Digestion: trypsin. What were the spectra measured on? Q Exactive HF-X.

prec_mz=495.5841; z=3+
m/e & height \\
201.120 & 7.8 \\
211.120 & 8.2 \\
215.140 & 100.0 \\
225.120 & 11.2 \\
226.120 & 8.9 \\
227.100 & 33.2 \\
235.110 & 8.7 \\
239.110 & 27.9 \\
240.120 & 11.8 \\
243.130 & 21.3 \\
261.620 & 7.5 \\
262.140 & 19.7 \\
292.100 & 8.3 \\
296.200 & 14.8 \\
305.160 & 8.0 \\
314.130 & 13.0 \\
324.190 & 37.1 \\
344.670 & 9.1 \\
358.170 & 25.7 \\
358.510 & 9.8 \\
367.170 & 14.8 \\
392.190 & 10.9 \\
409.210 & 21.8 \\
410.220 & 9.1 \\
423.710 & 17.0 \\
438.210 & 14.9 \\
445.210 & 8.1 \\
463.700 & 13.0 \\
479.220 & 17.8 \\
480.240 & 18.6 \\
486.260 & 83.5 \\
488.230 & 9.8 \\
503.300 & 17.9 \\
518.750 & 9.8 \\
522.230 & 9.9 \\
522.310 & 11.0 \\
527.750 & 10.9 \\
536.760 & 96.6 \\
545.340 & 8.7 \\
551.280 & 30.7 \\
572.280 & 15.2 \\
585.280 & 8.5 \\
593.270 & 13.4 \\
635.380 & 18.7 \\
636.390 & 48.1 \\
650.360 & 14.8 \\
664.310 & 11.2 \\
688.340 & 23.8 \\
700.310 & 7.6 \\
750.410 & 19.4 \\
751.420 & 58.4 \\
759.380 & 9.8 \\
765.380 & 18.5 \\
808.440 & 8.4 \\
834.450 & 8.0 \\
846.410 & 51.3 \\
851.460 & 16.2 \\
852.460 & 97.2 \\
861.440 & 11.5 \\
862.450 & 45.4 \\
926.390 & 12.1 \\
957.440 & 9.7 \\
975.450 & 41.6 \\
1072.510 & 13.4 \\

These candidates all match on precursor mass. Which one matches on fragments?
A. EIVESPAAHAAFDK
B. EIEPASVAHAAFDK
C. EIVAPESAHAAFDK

Answer: C
Ion types: b and y; matched: 9 for A, 8 for B and 15 for C.

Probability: 0.99
Assigned peaks: y2 = 262.140, y3 = 409.210, y4 = 480.240, y5 = 551.280, y6 = 688.340, y6(2+) = 344.670, y7 = 759.380, y8 = 846.410, y8(2+) = 423.710, y9 = 975.450, y9(2+) = 488.230, y10 = 1072.510, y10(2+) = 536.760, y11(2+) = 572.280, b2 = 243.130, y9-H2O = 957.440, y9-H2O(2+) = 479.220, y10-H2O(2+) = 527.750, b2-H2O = 225.120, b3-H2O = 324.190, a2 = 215.140, int. SAHA = 367.170, int. PESAH = 522.230, int. PESAHA = 593.270